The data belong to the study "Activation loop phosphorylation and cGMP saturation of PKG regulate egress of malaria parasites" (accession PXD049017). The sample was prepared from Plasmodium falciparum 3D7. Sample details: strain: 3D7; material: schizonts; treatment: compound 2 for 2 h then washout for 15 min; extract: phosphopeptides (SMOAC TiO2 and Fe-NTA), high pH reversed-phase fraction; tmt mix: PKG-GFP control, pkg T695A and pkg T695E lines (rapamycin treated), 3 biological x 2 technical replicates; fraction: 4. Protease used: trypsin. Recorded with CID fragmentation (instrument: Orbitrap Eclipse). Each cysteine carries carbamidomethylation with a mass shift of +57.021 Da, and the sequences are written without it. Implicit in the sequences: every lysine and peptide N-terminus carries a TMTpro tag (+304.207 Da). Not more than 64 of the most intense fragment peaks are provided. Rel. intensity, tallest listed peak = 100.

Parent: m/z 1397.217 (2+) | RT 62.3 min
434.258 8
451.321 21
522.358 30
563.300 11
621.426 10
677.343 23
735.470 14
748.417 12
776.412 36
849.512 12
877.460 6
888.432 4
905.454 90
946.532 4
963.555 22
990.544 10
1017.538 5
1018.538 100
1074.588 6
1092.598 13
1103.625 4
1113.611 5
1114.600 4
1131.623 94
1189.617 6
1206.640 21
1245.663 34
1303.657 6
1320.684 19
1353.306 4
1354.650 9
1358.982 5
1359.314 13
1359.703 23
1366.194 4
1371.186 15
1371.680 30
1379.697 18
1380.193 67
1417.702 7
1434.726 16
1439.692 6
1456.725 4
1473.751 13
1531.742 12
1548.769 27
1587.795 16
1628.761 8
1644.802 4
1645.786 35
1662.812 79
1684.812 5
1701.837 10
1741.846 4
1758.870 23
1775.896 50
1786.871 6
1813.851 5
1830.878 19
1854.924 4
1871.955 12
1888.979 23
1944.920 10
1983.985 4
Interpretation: EENVEIINNNNNENNNVAK, confident, 99%
Mods: only the fixed ones
Chemical formula: C103[13C]14H191N31[15N]4O43
Theoretical neutral mass: 2792.4186 Da
Share of listed intensity explained: 83%
Protein: Uncharacterized protein (PF3D7_0706500, C0H4L6)
Neutral mass: 2792.419 Da
Ion assignments:
451.32 y1
522.36 y2
621.43 y3
735.47 y4
849.51 y5
963.56 y6
1092.60 y7
1206.64 y8
1320.68 y9
1434.73 y10
1548.77 y11
1662.81 y12
1775.90 y13
1888.98 y14
434.26 b1
563.30 b2
677.34 b3
776.41 b4
905.45 b5
1018.54 b6
1131.62 b7
1245.66 b8
1359.70 b9
1473.75 b10
1587.80 b11
1701.84 b12
1830.88 b13
1944.92 b14
946.53 y6-NH3
1074.59 y7-H2O
1189.62 y8-NH3
1303.66 y9-NH3
1417.70 y10-NH3
1531.74 y11-NH3
1644.80 y12-H2O
1645.79 y12-NH3
1758.87 y13-NH3
1871.96 y14-NH3
888.43 b5-NH3
1113.61 b7-H2O
1114.60 b7-NH3
1456.73 b10-NH3
1684.81 b12-NH3
1813.85 b13-NH3
748.42 a4
877.46 a5
990.54 a6
1103.63 a7